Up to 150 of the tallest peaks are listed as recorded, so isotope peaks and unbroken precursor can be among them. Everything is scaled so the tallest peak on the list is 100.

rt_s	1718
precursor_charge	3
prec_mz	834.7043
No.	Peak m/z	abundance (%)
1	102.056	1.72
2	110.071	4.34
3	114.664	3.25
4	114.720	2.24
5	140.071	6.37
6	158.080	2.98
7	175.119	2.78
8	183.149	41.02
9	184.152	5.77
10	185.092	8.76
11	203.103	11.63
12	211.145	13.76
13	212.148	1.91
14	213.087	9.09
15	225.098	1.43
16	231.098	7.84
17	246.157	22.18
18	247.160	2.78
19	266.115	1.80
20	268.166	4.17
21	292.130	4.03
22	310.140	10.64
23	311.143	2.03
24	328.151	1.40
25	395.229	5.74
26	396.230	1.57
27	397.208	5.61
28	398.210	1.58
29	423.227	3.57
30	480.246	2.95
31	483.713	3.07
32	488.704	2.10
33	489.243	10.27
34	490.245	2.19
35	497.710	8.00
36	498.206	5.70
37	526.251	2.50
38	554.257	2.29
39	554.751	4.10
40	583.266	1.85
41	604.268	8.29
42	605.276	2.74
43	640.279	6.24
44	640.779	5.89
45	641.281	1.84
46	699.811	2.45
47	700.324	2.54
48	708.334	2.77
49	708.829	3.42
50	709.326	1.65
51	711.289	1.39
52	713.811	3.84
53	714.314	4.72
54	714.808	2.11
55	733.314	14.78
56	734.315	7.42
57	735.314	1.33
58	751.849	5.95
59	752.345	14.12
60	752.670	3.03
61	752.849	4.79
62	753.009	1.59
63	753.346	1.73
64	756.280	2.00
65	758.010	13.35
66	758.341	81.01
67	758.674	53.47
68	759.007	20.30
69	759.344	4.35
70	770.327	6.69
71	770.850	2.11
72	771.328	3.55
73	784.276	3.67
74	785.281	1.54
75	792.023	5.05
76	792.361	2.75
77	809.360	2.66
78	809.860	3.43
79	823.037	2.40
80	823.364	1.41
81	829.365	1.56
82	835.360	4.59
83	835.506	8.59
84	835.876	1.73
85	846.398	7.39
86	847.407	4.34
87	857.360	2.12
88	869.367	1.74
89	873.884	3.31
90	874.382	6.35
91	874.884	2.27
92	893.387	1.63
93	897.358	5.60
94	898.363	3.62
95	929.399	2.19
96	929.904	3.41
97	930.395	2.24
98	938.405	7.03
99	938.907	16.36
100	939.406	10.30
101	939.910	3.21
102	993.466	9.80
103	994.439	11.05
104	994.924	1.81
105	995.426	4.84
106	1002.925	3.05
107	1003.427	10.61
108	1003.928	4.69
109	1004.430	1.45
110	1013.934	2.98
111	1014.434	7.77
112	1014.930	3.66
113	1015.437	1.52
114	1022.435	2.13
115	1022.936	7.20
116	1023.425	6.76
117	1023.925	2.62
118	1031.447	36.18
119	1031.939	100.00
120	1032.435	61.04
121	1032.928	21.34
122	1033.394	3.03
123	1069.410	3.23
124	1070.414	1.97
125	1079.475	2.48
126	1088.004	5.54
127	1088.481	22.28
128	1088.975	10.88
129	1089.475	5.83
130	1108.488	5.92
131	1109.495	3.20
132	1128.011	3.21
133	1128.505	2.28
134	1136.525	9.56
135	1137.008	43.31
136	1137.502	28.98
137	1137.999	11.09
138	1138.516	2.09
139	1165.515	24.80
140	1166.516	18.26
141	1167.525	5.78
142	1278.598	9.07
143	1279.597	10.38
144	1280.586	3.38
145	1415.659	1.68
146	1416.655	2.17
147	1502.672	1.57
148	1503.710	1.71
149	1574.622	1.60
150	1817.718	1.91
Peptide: ETPIGEEEDSHLGDFIEDQDAR, probability 99%
Elemental formula: C104H156N28O44
Monoisotopic mass: 2501.0830 Da
Precursor mass error: +3.2 ppm
Bonds covered: 18 of 21
Neutral mass: 2501.091 Da
Peptide ends: one end was not made by the enzyme
Order not shown by the fragments: E1-T2, I4-G5, Q19-D20
Identified fragments: 175.119 y1 | 246.157 y2 | 489.243 y4 | 604.268 y5 | 733.314 y6 | 846.398 y7 | 993.466 y8 | 1108.488 y9 | 554.751 y9^2 | 1165.515 y10 | 583.266 y10^2 | 1278.598 y11 | 1415.659 y12 | 708.334 y12^2 | 751.849 y13^2 | 809.360 y14^2 | 873.884 y15^2 | 938.405 y16^2 | 1002.925 y17^2 | 758.010 y20^3 | 231.098 b2 | 328.151 b3 | 929.399 y16-H2O^2 | 1022.435 y18-H2O^2 | 1079.475 y19-NH3^2 | 213.087 b2-H2O | 310.140 b3-H2O | 423.227 b4-H2O | 480.246 b5-H2O | 102.056 a1 | 203.103 a2 | 268.166 int(PIG) | 397.208 int(PIGE) | 526.251 int(PIGEE) | 110.071 Imm-H | 247.160 y2 13C | 311.143 b3-H2O 13C | 398.210 int(PIGE) 13C | 490.245 y4 13C | 605.276 y5 13C | 708.829 y12^2 13C | 709.326 y12^2 13C2 | 734.315 y6 13C | 735.314 y6 13C2 | 809.860 y14^2 13C | 847.407 y7 13C | 874.382 y15^2 13C | 874.884 y15^2 13C2 | 929.904 y16-H2O^2 13C | 1109.495 y9 13C | 1166.516 y10 13C | 1167.525 y10 13C2 | 1279.597 y11 13C | 1416.655 y12 13C

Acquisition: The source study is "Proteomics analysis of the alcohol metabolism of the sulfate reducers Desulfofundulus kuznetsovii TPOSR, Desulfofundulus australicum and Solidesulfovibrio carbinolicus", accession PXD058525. Experimental condition: organism: Desulfofundulus kuznetsovii; strain: TPOSR; material: cells; genotype: wild type; treatment: electron donor: lactate (control); dose: 20 mM; time: mid-exponential phase; setting: 55 °C. Digestion enzyme: trypsin. Note that the data were acquired on Orbitrap Exploris 480 with HCD fragmentation.